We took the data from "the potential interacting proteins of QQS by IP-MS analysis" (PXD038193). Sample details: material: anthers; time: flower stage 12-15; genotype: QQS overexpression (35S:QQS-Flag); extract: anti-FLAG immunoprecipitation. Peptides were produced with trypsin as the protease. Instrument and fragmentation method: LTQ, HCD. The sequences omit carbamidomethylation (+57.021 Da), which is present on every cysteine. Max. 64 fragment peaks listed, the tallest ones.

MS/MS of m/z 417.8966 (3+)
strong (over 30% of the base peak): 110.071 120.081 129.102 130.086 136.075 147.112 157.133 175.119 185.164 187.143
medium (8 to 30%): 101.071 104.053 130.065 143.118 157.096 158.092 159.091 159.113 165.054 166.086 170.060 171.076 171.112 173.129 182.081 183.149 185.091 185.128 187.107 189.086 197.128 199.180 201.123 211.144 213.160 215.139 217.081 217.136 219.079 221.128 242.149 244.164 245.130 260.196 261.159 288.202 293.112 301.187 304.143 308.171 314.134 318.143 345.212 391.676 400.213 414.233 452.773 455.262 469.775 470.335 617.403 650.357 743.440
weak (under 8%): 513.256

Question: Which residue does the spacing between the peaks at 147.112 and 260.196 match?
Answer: That is a gap of 113.084, so it matches leucine or isoleucine (L/I) (residue mass 113.084).

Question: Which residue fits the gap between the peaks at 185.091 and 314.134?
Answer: Delta = 129.043; match: glutamate (E) (residue mass 129.043).

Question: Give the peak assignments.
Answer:
147.112: y1
260.196: y2
187.143: y3^2
470.335: y4
617.403: y5
469.775: y8^2
185.091: b2
314.134: b3
318.143: b6^2
391.676: b7^2
129.102: y1-H2O
130.086: y1-NH3
157.096: a2
110.071: imm. H
120.081: imm. F

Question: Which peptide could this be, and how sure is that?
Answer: PSEPSHFPLLK (prob. 99%)

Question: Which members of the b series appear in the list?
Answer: b2, b3, b6 and b7.

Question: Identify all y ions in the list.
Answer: y1, y2, y3, y4, y5 and y8.

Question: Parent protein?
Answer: Protein transport protein SEC31 homolog B (SEC31B, Q8L611), residues 155 to 165 (shared; other genes: 3).

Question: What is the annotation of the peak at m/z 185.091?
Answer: The ion observed at m/z 185.091 is b2. It represents the first 2 residues (PS), charge 1+.